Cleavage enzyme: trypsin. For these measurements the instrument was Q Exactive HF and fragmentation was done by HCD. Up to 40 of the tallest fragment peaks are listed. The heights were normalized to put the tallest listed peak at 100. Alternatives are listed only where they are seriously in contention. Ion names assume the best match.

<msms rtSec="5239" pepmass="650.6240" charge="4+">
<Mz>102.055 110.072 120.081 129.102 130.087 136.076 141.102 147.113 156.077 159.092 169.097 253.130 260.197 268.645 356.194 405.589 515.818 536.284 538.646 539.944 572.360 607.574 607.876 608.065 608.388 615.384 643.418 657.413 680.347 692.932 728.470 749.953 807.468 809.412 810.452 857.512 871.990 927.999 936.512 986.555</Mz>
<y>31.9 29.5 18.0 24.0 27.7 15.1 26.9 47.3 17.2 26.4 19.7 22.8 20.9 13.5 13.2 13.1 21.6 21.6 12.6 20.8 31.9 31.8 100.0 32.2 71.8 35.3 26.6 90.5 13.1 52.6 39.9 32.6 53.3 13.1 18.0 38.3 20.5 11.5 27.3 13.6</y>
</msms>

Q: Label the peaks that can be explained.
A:
  102.055 imm(E)
  110.072 imm(H)
  129.102 y1-H2O
  130.087 y1-NH3
  147.113 y1
  260.197 y2
  356.194 int. LNQ
  405.589 b11^3
  515.818 b9^2
  538.646 b15^3
  572.360 b10^2
  607.876 b11^2
  615.384 y5
  657.413 b12^2
  692.932 b13^2
  728.470 y6
  749.953 b14^2
  807.468 b15^2
  857.512 y7
  871.990 b16^2
  927.999 b17-NH3^2
  936.512 b17^2
  986.555 y8

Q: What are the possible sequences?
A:
- GRVTPRHILLAVANDEELNQLLK | firm